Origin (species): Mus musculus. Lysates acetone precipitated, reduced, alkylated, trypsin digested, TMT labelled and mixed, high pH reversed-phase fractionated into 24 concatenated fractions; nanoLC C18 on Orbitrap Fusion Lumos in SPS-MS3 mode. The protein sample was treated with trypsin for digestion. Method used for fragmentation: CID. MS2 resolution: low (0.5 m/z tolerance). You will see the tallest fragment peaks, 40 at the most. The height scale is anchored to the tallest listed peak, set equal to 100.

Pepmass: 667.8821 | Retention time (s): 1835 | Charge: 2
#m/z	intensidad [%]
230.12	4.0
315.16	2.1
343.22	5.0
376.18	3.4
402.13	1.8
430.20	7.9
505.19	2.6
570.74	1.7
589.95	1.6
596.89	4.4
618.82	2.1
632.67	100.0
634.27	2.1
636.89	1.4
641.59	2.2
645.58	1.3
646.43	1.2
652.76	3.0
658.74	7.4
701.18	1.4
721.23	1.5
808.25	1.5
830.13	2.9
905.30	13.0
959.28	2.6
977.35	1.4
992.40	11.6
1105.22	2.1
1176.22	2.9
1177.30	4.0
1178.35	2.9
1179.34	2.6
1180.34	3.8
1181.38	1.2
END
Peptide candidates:
  (+229.16)-LSPSSEEK(+229.16) [99%]
Modified residues: a TMT 6/10/11-plex tag on the N-terminus and a TMT 6/10/11-plex tag on K8; Theoretical neutral mass: 1333.7495 Da; Error: +0.1 ppm; Bonds covered: 5 of 7; Order taken from the database: P3-S5
Identified fragments: 376.18 y1 | 505.19 y2 | 634.27 y3 | 905.30 y6 | 992.40 y7 | 343.22 b1 | 430.20 b2 | 959.28 b7 | 315.16 a1 | 658.74 precursor-H2O++